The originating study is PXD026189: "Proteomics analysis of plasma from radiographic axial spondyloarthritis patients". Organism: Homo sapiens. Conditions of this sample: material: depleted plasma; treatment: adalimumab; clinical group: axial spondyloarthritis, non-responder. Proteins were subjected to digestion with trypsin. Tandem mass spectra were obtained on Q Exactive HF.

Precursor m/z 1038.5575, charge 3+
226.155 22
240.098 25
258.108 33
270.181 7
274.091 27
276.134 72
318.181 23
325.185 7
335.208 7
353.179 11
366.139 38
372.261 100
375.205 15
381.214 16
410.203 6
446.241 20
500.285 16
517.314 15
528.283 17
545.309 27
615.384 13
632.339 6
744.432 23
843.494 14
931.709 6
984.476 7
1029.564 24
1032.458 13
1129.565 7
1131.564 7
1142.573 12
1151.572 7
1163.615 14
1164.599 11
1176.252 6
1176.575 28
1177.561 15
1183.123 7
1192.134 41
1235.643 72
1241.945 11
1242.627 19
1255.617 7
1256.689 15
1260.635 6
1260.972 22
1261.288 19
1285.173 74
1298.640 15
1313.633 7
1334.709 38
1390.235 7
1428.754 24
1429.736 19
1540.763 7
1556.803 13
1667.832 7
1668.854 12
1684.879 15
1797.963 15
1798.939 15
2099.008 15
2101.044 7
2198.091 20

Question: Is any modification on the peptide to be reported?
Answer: None.

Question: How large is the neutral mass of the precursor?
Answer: A neutral mass of 3112.651 Da follows from (m/z − 1.00728) × 3.

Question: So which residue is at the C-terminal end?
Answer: K, lysine.

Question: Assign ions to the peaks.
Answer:
mz,ion
372.261,y3 +PKK
615.384,y5 +KD
744.432,y6 +E
843.494,y7 +V
1029.564,y8 +W
1256.689,y10 +QV
1428.754,y12 +GD
1556.803,y13 +Q
1684.879,y14 +Q
1797.963,y15 +L
1163.615,y20^2
1192.134,y21^2 +G
1235.643,y22^2 +S
1285.173,y23^2 +V
1334.709,y24^2 +V
318.181,b3 +GLF
446.241,b4 +Q
545.309,b5 +V
1667.832,y14-NH3
1183.123,y21-H2O^2
1390.235,y25-NH3^2
528.283,b5-NH3
1668.854,b16-NH3
517.314,a5
226.155,int. PK
276.134,int. FQ
375.205,int. FQV

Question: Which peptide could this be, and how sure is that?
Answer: GLFQVVSGGMVLQLQQGDQVWVEKDPKK (prob. 0.99)

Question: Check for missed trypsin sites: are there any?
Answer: The sequence shows 2: after K24 and K27.